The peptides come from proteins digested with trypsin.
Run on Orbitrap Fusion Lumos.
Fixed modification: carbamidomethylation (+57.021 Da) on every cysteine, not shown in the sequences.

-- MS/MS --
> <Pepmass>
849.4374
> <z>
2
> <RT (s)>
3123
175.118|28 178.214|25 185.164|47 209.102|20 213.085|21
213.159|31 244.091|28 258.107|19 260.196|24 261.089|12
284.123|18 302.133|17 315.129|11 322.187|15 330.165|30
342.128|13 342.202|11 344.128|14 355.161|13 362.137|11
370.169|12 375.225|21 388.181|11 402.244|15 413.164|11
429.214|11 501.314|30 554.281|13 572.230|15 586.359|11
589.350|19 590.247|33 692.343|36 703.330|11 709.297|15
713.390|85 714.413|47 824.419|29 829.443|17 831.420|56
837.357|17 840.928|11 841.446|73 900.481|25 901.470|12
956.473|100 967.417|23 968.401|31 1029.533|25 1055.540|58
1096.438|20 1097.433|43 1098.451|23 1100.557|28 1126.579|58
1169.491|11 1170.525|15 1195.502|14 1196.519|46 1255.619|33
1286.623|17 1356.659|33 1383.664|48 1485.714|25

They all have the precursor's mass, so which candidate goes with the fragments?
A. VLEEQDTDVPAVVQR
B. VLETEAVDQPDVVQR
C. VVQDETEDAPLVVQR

(B)
Compare the matched b and y ions: 7 for A, 13 for B and 3 for C.

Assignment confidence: very strong, 99%
Ion assignments: 175.12 = y_1+; 402.24 = y_3+; 501.31 = y_4+; 713.39 = y_6+; 841.45 = y_7+; 956.47 = y_8+; 1055.54 = y_9+; 1126.58 = y_10+; 1255.62 = y_11+; 1356.66 = y_12+; 1485.71 = y_13+; 213.16 = b_2+; 342.20 = b_3+; 824.42 = y_7-NH3+; 554.28 = b_5-H2O+; 185.16 = a_2+; 840.93 = precursor-NH3++; 213.09 = int. PD; 284.12 = int. TEA-H2O; 302.13 = int. TEA
Further peaks fit a co-eluting peptide: AGDAPGEAEADGAGLQLR (2+, m/z 849.41): 244.09 = b_3+; 315.13 = b_4+; 829.44 = y_8+; 900.48 = y_9+; 1029.53 = y_10+; 1100.56 = y_11+; 1286.62 = y_13+